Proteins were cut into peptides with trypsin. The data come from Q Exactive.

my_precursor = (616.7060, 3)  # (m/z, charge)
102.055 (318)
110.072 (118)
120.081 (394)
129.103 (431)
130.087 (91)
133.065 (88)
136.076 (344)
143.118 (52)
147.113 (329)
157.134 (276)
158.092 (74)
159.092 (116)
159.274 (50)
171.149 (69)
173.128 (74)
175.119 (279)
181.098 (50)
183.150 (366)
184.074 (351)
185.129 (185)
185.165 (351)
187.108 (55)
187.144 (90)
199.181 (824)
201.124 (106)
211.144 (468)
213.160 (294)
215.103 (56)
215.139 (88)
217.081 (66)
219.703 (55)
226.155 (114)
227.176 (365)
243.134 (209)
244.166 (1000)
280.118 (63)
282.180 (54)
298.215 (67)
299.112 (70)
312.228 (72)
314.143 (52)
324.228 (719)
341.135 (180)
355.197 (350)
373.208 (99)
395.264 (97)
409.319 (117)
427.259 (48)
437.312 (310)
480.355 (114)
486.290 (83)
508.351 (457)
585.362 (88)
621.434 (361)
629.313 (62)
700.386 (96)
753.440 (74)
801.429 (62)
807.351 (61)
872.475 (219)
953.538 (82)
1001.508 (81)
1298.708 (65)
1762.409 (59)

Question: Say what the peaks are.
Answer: y1 147.113; y2 244.166; y3 373.208; y3 2+ 187.108; y4 486.290; y5 585.362; y6 700.386; y7 801.429; y8 872.475; y9 1001.508; y12 1298.708; b2 227.176; b3 324.228; b4 437.312; y1-H2O 129.103; y1-NH3 130.087; y2-H2O 226.155; y3-H2O 355.197; a2 199.181; a4 409.319; internal-LLA 298.215; internal-PLLLA 508.351; internal-PLLLAL 621.434; Imm-E 102.055

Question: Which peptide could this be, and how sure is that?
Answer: LLPLLLALEATDVLEPK, probability 98%

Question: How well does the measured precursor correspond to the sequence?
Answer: Theory gives m/z 616.7079; the error is then -3.1 ppm.